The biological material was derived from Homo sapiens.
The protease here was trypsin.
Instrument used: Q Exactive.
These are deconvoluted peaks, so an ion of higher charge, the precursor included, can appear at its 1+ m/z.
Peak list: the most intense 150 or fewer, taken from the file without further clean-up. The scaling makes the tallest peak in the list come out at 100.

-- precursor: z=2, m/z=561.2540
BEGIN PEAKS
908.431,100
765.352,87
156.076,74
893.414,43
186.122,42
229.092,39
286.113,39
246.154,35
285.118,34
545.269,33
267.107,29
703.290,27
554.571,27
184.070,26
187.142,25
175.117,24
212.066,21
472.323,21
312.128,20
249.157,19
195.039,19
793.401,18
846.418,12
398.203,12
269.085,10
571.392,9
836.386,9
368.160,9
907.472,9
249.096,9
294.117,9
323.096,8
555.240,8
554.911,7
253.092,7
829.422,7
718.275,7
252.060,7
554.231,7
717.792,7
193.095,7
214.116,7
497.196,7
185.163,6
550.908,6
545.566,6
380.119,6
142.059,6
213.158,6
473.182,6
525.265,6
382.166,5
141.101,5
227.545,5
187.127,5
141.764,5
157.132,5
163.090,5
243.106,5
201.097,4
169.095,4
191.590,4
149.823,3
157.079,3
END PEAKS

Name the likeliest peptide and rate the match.
NNGAGYFLEH [0.99]

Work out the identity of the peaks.
765.352 y6, 156.076 y1, 893.414 y8, 229.092 b2, 286.113 b3, 285.118 y2, 545.269 y4, 267.107 y2-H2O, 212.066 b2-NH3, 398.203 y3, 269.085 b3-NH3, 836.386 y7, 368.160 int. GYF, 243.106 int. NGA, 201.097 a2, 157.079 y1 iso1

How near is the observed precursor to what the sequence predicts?
Calculation gives m/z 561.2542, hence an error of -0.3 ppm.

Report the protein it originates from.
Cytochrome b-c1 complex subunit 1, mitochondrial (UQCRC1, P31930), residues 86 to 95.